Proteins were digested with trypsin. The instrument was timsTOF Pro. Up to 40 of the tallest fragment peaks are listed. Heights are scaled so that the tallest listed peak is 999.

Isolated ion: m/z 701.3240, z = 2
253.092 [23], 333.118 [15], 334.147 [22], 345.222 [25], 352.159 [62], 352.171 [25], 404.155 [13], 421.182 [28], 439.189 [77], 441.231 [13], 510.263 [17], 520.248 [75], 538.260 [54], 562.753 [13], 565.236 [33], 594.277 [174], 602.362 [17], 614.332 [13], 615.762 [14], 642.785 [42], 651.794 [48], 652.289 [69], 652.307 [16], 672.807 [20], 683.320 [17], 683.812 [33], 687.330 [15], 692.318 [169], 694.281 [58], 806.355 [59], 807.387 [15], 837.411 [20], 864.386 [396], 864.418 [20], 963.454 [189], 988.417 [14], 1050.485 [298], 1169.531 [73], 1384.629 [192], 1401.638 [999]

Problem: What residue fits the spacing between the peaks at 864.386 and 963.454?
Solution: Peak-to-peak difference 99.068; matches valine (V), residue mass 99.068.

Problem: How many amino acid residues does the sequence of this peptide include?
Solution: It contains 12 residues.

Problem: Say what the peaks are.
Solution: 253.09 -> DH internal | 334.15 -> b3-H2O | 352.16 -> b3 | 421.18 -> b4-H2O | 439.19 -> b4 | 510.26 -> a5 | 520.25 -> b5-H2O | 538.26 -> b5 | 565.24 -> y4 | 594.28 -> y10(2+) | 642.79 -> y11-H2O(2+) | 651.79 -> y11(2+) | 652.29 -> y11(2+) isotope | 692.32 -> precursor-H2O(2+) | 694.28 -> y5 | 837.41 -> b8 | 864.39 -> y7 | 963.45 -> y8 | 1050.49 -> y9 | 1169.53 -> y10-H2O | 1401.64 -> precursor

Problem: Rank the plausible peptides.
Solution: VDHSVGLEC(cam)TER [99%]

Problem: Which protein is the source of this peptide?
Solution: Complement component 6, duplicate 1 (A0A8C7V9J2, Oncorhynchus mykiss), residues 815 to 826; it is shared, with other genes numbering 9.